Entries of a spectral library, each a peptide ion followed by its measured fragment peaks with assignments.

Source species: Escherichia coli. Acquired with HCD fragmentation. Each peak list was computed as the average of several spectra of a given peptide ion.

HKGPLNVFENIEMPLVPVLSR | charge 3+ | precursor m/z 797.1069
175.120 [10] "y1"
183.150 [12] "int. PL-CO"
185.166 [6]
186.124 [7] "int. KG"
200.140 [10]
201.124 [6] "int. LS"
211.145 [18] "int. PL"
215.140 [4] "int. IE-CO"
229.119 [9]
233.096 [4]
243.135 [4] "int. IE"
266.162 [4] "b2"
277.119 [5] "int. FE"
391.162 [6] "int. FEN"
440.786 [8] "y8^2"
447.251 [4] "b8^2"
511.777 [4] "b9^2"
554.333 [4] "y5-NH3"
560.289 [5] "b10-NH3^2"
568.798 [16] "b10^2"
571.358 [50] "y5"
611.341 [7]
625.338 [11] "b11^2"
647.365 [4] "b6"
670.427 [12] "y6"
681.350 [4] "b12-NH3^2"
689.861 [11] "b12^2"
746.434 [8] "b7"
755.381 [5] "b13^2"
783.513 [8] "y7"
880.565 [100] "y8"
893.501 [5] "b8"
1011.606 [27] "y9"
1022.544 [6] "b9"
1119.577 [4]
1136.587 [10] "b10"
1140.649 [31] "y10"
1250.674 [4]
1378.715 [7] "b12"
1509.756 [7] "b13"
Estimated confidence: 99%

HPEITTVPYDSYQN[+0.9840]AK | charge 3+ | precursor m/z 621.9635
129.102 [33] "y1-H2O"
130.086 [19] "y1-NH3"
136.076 [41] "imm(Y)"
147.113 [37] "y1"
157.134 [100]
175.119 [16]
185.128 [65]
218.150 [61] "y2"
233.128 [86] "int. PY-CO"
235.119 [57] "b2"
261.124 [28] "int. PY"
322.163 [17]
333.177 [32] "y3"
346.151 [32] "b3-H2O"
376.150 [43] "int. PYD"
477.246 [18] "b4"
543.741 [58] "y9^2"
560.282 [19] "b5-H2O"
573.296 [46]
643.322 [50]
661.330 [92] "b6-H2O"
679.342 [51] "b6"
711.332 [31] "y6"
731.393 [53]
742.388 [20]
750.415 [18] "a7"
760.399 [58] "b7-H2O"
778.410 [46] "b7"
782.368 [35]
802.431 [43]
825.374 [23]
826.358 [71] "y7"
869.330 [29]
911.411 [46]
931.475 [36]
988.436 [18]
989.422 [53] "y8"
1048.531 [33]
1060.514 [36]
1086.475 [69] "y9"
Estimated confidence: 99%

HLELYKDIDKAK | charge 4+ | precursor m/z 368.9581
102.055 [9] "imm(E)"
110.072 [53] "imm(H)"
120.081 [12]
127.087 [14]
129.102 [100] "y1-H2O"
130.086 [17] "y1-NH3"
136.076 [63] "imm(Y)"
147.113 [20] "y1"
165.113 [12] "y3-NH3^2"
175.119 [19]
185.129 [14]
201.123 [16] "y2-NH3"
215.139 [12]
218.150 [21] "y2"
223.155 [13] "a2"
251.150 [32] "b2"
287.681 [10] "y5^2"
288.204 [12]
316.847 [9]
332.883 [9]
338.182 [15]
346.246 [12] "y3"
349.858 [15]
350.893 [9]
360.711 [23]
362.182 [29] "b3-H2O"
364.456 [9] "parent-H2O^4"
364.704 [9] "parent-NH3^4"
375.715 [20]
380.192 [27] "b3"
403.229 [11]
409.243 [9] "y7^2"
425.232 [55]
450.234 [25] "b7^2"
461.272 [18] "y4"
466.753 [14]
490.780 [9]
493.275 [23] "b4"
656.334 [9] "b5"
689.383 [14] "y6"
Estimated confidence: 99%

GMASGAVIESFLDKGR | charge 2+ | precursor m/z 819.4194
113.071 [13]
120.081 [15] "imm(F)"
129.102 [17]
136.076 [23]
157.133 [18]
161.075 [16] "a2"
175.119 [17] "y1"
185.128 [44]
185.165 [13] "int. VI-CO"
189.070 [30] "b2"
213.161 [17] "int. VI"
256.165 [22]
260.107 [15] "b3"
298.212 [50]
341.254 [14]
360.237 [38] "y3"
369.250 [59]
399.200 [14]
440.287 [20]
457.187 [16] "b6-H2O"
475.197 [19] "b6"
574.266 [15] "b7"
601.347 [17]
689.871 [21] "y13^2"
725.391 [19] "y14^2"
735.417 [13] "y6"
822.449 [40] "y7"
828.473 [33]
951.492 [65] "y8"
957.515 [26]
1064.576 [100] "y9"
1068.545 [17]
1085.571 [23]
1156.611 [59]
1163.645 [52] "y10"
1234.683 [16] "y11"
1269.696 [26]
1291.705 [28] "y12"
1340.733 [20]
1378.732 [23] "y13"
Estimated confidence: 99%